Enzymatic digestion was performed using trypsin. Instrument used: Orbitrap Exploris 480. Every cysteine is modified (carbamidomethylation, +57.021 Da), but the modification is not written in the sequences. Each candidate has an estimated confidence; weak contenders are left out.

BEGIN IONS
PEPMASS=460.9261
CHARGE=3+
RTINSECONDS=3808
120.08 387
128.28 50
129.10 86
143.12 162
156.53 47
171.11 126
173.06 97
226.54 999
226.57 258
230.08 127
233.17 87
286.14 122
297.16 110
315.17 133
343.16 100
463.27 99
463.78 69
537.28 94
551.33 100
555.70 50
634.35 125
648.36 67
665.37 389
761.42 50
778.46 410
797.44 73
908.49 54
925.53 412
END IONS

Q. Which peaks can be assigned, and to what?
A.
m/z 120.08: immonium F
m/z 129.10: y1-H2O
m/z 143.12: a2
m/z 171.11: b2
m/z 173.06: internal GD
m/z 230.08: internal GDG
m/z 286.14: b3
m/z 315.17: a4
m/z 343.16: b4
m/z 463.27: y7^2
m/z 551.33: y4
m/z 634.35: y11^2
m/z 665.37: y5
m/z 778.46: y6
m/z 908.49: y7-NH3
m/z 925.53: y7

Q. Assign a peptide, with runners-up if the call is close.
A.
#1 LGDGLFLNTFRK: 99%

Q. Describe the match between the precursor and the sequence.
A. Error in ppm: +0.2 (calculated m/z 460.9260).